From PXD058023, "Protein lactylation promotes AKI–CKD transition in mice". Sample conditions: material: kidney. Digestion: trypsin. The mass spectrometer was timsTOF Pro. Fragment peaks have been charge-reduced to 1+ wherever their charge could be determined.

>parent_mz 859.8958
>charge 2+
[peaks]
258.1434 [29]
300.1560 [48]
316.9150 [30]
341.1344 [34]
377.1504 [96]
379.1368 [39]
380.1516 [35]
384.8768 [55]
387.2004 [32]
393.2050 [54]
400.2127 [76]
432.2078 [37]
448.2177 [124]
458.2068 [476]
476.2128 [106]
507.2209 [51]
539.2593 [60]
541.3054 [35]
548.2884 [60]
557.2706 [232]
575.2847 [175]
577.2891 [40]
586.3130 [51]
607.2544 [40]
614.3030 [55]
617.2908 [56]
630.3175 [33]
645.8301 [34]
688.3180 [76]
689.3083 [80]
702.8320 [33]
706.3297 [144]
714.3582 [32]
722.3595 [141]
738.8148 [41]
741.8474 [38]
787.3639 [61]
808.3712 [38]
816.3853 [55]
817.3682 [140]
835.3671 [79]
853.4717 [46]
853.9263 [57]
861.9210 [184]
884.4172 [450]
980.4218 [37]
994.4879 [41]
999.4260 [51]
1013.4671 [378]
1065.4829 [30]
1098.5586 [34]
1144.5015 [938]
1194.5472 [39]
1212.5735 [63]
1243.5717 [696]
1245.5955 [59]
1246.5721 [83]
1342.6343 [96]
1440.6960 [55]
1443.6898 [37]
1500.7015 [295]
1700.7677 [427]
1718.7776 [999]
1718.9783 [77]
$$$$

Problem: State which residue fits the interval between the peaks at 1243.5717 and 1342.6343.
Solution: Difference 99.0626, in line with valine (V) (residue mass 99.0684).

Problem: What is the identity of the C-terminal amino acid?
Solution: Lysine (K)

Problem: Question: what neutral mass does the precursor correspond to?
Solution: Take the m/z, subtract 1.00728, multiply what remains by 2, and you get 1717.777 Da.

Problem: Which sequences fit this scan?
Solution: SMGTVVMEYK(hib)DNMK
Match probability: 0.90

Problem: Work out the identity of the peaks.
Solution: 1718.7776 precursor+; 1144.5015 y8+; 1243.5717 y9+; 458.2068 b5-H2O+; 884.4172 y6+; 1013.4671 y7+; 1500.7015 y12+; 557.2706 b6-H2O+; 575.2847 b6+; 706.3297 b7+; 722.3595 y11++; 817.3682 b8-H2O+; 476.2128 b5+; 377.1504 b4+; 1342.6343 y10+; 835.3671 b8+; 688.3180 b7-H2O+; 1212.5735 b10+; 816.3853 y13++; 507.2209 y4+; 1194.5472 b10-H2O+; 741.8474 y12-H2O++; 1443.6898 y11+; 980.4218 b9-H2O+; 258.1434 internal-GTV

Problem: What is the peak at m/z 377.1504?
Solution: The signal at m/z 377.1504 is annotated b4+: the first 4 residues (SMGT), charge 1+.

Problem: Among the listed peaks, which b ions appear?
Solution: b4, b5, b6, b7, b8 and b10.

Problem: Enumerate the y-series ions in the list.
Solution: y4, y6, y7, y8, y9, y10, y11, y12 and y13.

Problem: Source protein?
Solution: Immunity-related GTPase family M protein 1 (Irgm1, Q60766), residues 324 to 337; number of other genes with the same peptide: 1.